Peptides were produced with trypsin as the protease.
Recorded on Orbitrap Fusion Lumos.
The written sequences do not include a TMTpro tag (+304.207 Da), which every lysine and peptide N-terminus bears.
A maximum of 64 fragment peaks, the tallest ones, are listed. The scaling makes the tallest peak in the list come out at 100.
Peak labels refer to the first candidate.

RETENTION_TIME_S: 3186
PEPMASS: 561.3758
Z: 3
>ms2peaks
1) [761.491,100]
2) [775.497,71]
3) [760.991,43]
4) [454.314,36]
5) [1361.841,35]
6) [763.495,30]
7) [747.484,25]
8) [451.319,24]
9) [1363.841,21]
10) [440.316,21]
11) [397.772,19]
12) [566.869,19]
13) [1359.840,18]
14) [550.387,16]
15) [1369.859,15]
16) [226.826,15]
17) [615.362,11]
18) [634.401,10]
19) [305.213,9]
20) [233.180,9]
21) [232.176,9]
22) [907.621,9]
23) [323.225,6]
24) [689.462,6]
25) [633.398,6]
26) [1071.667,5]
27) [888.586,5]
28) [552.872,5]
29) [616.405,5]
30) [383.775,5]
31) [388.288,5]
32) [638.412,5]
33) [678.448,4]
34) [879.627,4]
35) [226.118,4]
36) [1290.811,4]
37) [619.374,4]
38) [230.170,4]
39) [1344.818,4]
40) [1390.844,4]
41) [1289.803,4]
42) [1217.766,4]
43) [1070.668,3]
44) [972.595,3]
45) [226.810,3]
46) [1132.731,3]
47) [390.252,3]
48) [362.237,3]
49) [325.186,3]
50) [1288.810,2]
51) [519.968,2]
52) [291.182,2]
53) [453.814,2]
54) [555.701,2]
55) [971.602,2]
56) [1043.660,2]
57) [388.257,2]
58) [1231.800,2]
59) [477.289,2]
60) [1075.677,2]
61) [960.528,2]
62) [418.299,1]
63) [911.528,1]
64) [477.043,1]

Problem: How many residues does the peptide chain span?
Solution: The peptide is 7 residues long.

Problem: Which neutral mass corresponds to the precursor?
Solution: First m/z − 1.00728, then × 3: 1681.106 Da.

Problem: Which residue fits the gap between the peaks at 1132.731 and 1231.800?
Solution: For a gap of 99.069, the match is valine (V), with residue mass 99.068.

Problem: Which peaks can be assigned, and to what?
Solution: y1 = 451.319 | y2 = 550.387 | y3 = 678.448 | y4 = 775.497 | y4^2 = 388.257 | y5 = 888.586 | b1 = 362.237 | b2^2 = 397.772 | b3 = 907.621 | b3^2 = 454.314 | b5 = 1132.731 | b5^2 = 566.869 | b6 = 1231.800 | b6^2 = 616.405 | a3 = 879.627 | prec-NH3^3 = 555.701 | int PQV = 325.186 | cleaved tag = 305.213

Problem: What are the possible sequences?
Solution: GKIPQVK - 99%

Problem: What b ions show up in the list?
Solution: b1, b2, b3, b5 and b6.

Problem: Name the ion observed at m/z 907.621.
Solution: Ion: b3. m/z: 907.621. Corresponds to the first 3 residues (GKI), charge 1+.